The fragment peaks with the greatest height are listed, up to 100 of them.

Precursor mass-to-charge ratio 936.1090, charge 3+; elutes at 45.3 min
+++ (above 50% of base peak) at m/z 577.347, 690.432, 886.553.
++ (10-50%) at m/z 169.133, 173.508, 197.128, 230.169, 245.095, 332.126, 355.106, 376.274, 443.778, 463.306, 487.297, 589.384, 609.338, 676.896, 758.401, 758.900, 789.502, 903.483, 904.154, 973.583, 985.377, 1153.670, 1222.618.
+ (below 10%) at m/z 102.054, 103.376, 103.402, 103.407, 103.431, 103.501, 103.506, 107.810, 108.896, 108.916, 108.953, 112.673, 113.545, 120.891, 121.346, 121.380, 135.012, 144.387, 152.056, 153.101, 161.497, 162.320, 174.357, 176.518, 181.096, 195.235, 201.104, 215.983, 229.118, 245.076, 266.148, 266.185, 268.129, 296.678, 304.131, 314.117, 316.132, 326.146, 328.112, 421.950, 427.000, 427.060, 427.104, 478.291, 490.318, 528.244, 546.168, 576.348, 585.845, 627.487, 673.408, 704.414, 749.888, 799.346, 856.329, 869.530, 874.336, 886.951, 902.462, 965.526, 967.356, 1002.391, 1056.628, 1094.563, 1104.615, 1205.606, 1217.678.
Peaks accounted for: 376.274 y_1; 463.306 y_2; 577.347 y_3; 690.432 y_4; 789.502 y_5; 886.553 y_6; 443.778 y_6^2+; 973.583 y_7; 487.297 y_7^2+; 1104.615 y_8; 1217.678 y_9; 609.338 y_9^2+; 229.118 b_2; 874.336 b_8; 1002.391 b_9; 673.408 y_4-NH3; 869.530 y_6-NH3; 478.291 y_7-H2O^2+; 856.329 b_8-H2O; 985.377 b_9-NH3; 169.133 internal PV-CO; 197.128 internal PV; 245.076 internal DE; 245.095 internal P[Oxidation]M; 314.117 internal P[Oxidation]MS-H2O; 316.132 internal MSP; 332.126 internal P[Oxidation]MS; 528.244 internal P[Oxidation]MSPV; 102.054 immonium E; 230.169 intact tag
ID: IDEDGENTQIEDTEP[Oxidation]MSPVLNSK[TMT6plex]
Match confidence: 50%
Runners-up: IDEDGENTQIEDTEPM[Oxidation]SPVLNSK[TMT6plex] (confidence 45%)
From protein: TP53-binding protein 1 (TP53BP1, Q12888); Species: Homo sapiens; Measured neutral mass: 2805.305 Da

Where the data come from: Sample: Homo sapiens. SDS lysis of frozen tumour tissue, pooling per subgroup, trypsin digestion, TMT 4-plex labelling, basic pH RP fractionation into 12 fractions, TiO2 phosphopeptide enrichment; nanoLC-MS/MS on Orbitrap Fusion/Velos, HCD, data-dependent. Sample conditions: material: pituitary tumour tissue; clinical group: non-functioning pituitary tumour; extract: TiO2 phosphopeptide enrichment; tmt channels: non-invasive/non-recurrent (126), invasive (127, 129), recurrent (130); fraction: bRPLC fraction 4. The protease used was trypsin. The experiment used HCD for fragmentation.